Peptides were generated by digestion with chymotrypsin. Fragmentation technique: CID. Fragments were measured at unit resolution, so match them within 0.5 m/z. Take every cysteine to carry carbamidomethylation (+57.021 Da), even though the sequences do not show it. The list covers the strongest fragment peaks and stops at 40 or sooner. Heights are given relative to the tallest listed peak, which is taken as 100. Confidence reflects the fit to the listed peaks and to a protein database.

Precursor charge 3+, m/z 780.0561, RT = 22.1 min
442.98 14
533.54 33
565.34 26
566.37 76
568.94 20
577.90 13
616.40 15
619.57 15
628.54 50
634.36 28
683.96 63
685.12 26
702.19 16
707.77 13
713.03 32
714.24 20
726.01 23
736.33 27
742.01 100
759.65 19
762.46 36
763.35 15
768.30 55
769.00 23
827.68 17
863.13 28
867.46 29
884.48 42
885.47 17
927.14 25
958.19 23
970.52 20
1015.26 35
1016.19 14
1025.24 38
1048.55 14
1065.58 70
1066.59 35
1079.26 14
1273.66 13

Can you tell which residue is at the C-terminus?
Y, that is, tyrosine.

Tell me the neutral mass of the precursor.
By the relation M = (m/z − 1.00728) × 3, M is 2337.146 Da.

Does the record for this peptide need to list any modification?
No modifications to list.

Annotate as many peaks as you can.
{"577.90": "b(12)-H2O^2", "634.36": "y(11)^2", "683.96": "y(19)^3", "713.03": "y(20)^3", "742.01": "y(21)^3 or b(8)", "827.68": "y(15)^2", "863.13": "y(16)^2", "927.14": "y(17)^2", "958.19": "b(19)^2", "970.52": "b(10)", "1015.26": "b(20)^2", "1025.24": "y(19)^2", "1065.58": "y(9)", "1066.59": "y(9) iso1", "1079.26": "b(21)^2", "1273.66": "b(13)"}

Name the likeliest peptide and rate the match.
DSSPVKAGVETTTPSKQSNNKY
Conf.: 0.99

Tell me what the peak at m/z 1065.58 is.
The peak at m/z 1065.58 is the ion y(9), which here means the last 9 residues (PSKQSNNKY), charge 1+.

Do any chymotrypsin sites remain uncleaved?
None present.